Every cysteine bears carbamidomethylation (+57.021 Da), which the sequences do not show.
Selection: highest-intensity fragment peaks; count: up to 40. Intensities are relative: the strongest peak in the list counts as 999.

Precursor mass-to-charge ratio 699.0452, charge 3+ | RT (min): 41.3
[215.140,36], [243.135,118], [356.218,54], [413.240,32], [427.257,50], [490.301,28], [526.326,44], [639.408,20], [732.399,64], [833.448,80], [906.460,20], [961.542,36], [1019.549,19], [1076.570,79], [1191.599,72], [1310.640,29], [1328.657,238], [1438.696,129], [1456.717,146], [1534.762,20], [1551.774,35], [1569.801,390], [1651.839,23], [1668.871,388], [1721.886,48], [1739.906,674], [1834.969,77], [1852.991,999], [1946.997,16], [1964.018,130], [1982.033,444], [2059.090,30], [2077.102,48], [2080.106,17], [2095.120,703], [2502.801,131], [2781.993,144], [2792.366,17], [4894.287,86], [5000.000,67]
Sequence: IEIAVLQHDDKTNQTTIR
How sure: confident
Theoretical neutral mass: 2094.1069 Da; Mass error: +3.3 ppm; Intensity explained: 89%; Neutral mass: 2094.114 Da; Order not fixed by the main ion series: N13-Q14, T15-R18
Matched peaks: 490.301 -> y4; 732.399 -> y6; 833.448 -> y7; 961.542 -> y8; 1076.570 -> y9; 1191.599 -> y10; 1328.657 -> y11; 1456.717 -> y12; 1569.801 -> y13; 1668.871 -> y14; 1739.906 -> y15; 1852.991 -> y16; 1982.033 -> y17; 243.135 -> b2; 356.218 -> b3; 427.257 -> b4; 526.326 -> b5; 639.408 -> b6; 1019.549 -> b9; 1310.640 -> y11-H2O; 1438.696 -> y12-H2O; 1651.839 -> y14-NH3; 1721.886 -> y15-H2O; 1834.969 -> y16-H2O; 1964.018 -> y17-H2O; 215.140 -> a2; 2095.120 -> prec; 413.240 -> internal EIAV

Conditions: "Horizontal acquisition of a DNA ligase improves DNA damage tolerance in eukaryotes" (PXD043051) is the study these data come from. The sample was sourced from Adineta vaga. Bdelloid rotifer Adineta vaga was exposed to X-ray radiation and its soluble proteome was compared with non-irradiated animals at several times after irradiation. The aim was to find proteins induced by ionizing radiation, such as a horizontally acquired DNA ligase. Sample conditions: material: whole animal soluble protein extract. The digest was prepared with trypsin. Spectrometer: timsTOF Pro.